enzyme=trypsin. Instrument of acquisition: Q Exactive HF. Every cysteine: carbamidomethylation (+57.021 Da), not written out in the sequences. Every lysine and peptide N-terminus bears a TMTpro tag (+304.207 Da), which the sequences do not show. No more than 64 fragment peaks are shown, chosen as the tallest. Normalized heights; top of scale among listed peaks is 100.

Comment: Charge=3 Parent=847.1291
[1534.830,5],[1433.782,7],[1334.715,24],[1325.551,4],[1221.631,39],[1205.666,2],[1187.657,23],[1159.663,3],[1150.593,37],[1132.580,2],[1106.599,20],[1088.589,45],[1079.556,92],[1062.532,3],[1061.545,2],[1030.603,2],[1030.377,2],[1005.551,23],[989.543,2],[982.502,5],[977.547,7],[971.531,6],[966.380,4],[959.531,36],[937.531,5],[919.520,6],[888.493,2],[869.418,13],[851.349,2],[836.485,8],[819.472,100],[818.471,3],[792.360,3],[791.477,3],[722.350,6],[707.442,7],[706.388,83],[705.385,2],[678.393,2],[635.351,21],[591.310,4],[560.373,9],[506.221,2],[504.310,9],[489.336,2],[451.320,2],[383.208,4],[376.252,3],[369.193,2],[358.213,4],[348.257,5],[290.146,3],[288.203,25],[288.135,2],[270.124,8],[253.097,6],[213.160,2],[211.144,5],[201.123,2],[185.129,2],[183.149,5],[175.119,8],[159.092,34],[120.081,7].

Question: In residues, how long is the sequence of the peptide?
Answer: A total of 20 residues.

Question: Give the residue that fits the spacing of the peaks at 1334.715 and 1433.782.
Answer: The difference is 99.067, which corresponds to valine (V), residue mass 99.068.

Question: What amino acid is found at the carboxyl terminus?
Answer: Arginine (R).

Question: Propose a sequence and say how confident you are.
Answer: AQMALWTVLAAPLFMSTDLR [confident]

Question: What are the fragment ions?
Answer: 819.47 b5 | 1079.56 y9 | 706.39 b4 | 1088.59 b7-H2O | 1221.63 y11 | 1150.59 y10 | 159.09 W immonium | 288.20 y2 | 1334.72 y12 | 1005.55 b6 | 1187.66 b8-H2O | 635.35 b3 | 1106.60 b7 | 869.42 y7 | 504.31 b2 | 270.12 internal WT-H2O | 175.12 y1 | 1433.78 y13 | 120.08 F immonium | 722.35 y6 | 348.26 a1 | 211.14 internal PL | 183.15 internal PL-CO | 1534.83 y14 | 982.50 y8 | 358.21 internal PLF | 591.31 y5 | 791.48 a5 | 376.25 b1 | 1062.53 y9-NH3 | 201.12 internal TV | 1132.58 y10-H2O | 288.14 internal WT | 185.13 internal AL | 678.39 a4 | 213.16 internal VL | 1061.55 y9-H2O | 1205.67 b8

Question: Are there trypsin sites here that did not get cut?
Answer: Count: 0.

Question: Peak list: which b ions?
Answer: b1, b2, b3, b4, b5, b6, b7 and b8.

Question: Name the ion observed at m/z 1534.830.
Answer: m/z 1534.830 is y14: the last 14 residues (TVLAAPLFMSTDLR), charge 1+.

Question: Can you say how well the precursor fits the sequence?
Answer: From the calculated m/z, 847.1294, an error of -0.3 ppm follows.